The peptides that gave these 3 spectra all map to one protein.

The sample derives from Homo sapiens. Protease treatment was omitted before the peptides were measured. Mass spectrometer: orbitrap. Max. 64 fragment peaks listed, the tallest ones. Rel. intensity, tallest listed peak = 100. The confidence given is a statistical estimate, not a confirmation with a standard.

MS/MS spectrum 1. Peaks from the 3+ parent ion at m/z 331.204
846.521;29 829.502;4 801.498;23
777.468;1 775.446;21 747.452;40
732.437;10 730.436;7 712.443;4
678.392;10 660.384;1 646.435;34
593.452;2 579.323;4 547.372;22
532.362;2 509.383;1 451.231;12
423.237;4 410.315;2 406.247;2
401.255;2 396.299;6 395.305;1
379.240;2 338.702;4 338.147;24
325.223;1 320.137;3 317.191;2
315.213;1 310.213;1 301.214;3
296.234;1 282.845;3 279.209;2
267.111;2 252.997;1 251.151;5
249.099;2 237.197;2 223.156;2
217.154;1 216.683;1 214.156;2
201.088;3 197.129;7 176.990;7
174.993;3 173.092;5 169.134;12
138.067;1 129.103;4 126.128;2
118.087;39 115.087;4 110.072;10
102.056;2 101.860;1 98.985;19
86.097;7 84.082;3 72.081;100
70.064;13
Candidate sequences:
1. AEHIKPVVV [99%]
Marked peaks: 70.06 is imm P | 72.08 is imm V | 84.08 is imm K-NH3 | 86.10 is imm L/I | 102.06 is imm E | 110.07 is imm H | 118.09 is y1 | 169.13 is internal PV-CO | 173.09 is a2 | 197.13 is internal PV | 201.09 is b2 | 217.15 is y2 | 223.16 is internal HI-CO | 249.10 is internal EH-H2O | 251.15 is internal HI | 267.11 is internal EH | 320.14 is b3-H2O | 325.22 is internal KPV | 338.15 is b3 | 423.24 is a4 | 451.23 is b4 | 579.32 is b5 | 747.45 is a7 | 775.45 is b7

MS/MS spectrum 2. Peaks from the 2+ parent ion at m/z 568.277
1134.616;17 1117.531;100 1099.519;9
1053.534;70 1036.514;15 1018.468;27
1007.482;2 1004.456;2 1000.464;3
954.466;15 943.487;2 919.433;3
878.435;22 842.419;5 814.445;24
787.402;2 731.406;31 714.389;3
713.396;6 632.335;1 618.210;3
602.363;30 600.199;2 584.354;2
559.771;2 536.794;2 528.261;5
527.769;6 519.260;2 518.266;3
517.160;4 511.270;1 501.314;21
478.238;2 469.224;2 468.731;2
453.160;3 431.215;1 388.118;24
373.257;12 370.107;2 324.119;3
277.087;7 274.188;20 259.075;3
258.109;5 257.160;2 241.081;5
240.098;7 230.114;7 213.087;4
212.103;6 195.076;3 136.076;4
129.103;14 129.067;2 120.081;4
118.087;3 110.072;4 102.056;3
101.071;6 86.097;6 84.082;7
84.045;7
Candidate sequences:
1. QEM[+15.9949]ETQVRV [99%]
Marked peaks: 84.05 is imm E-H2O | 101.07 is a1 | 102.06 is imm E | 118.09 is y1 | 230.11 is a2 | 240.10 is b2-H2O | 241.08 is b2-NH3 | 257.16 is y2-NH3 | 258.11 is b2 | 274.19 is y2 | 373.26 is y3 | 388.12 is b3-NH3 | 431.22 is y7-NH3++ | 501.31 is y4 | 517.16 is b4-NH3 | 584.35 is y5-H2O | 602.36 is y5 | 618.21 is b5-NH3 | 713.40 is y6-H2O | 731.41 is y6 | 814.45 is y7-CH4SO | 878.44 is y7 | 943.49 is y8-CH4SO | 954.47 is b8-CH4SO | 1007.48 is y8 | 1018.47 is b8

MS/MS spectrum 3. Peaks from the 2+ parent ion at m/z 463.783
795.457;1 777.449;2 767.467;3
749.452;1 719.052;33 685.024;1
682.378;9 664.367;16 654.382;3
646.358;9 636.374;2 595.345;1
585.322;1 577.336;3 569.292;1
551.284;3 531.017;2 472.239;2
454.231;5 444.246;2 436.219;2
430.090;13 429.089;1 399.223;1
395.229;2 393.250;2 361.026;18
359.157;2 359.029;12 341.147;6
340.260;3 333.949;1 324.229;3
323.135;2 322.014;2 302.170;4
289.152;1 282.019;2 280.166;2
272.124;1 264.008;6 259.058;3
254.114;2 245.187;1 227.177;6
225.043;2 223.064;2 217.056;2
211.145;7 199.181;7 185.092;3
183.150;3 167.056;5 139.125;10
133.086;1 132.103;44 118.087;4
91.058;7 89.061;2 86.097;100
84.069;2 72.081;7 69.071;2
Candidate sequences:
1. LPLPSSSIL [95%]
Marked peaks: 86.10 is imm L/I | 132.10 is y1 | 183.15 is a2 | 185.09 is internal PS | 211.15 is b2 | 227.18 is y2-H2O | 245.19 is y2 | 254.11 is internal PSS-H2O | 272.12 is internal PSS | 324.23 is b3 | 359.16 is internal PSSS | 395.23 is internal PLPS | 472.24 is internal PSSSI | 569.29 is internal PLPSSS | 577.34 is b6-H2O | 585.32 is y6-H2O | 595.35 is b6 | 654.38 is a7 | 664.37 is b7-H2O | 682.38 is b7 | 767.47 is a8 | 777.45 is b8-H2O | 795.46 is b8

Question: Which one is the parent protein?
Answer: Huntingtin-interacting protein 1-related protein (HIP1R, O75146).

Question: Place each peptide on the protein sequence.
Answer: LPLPSSSIL (74-82), AEHIKPVVV (296-304), QEMETQVRV (979-987).

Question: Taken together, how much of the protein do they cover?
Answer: Together they cover 27 out of 1068 residues (3%).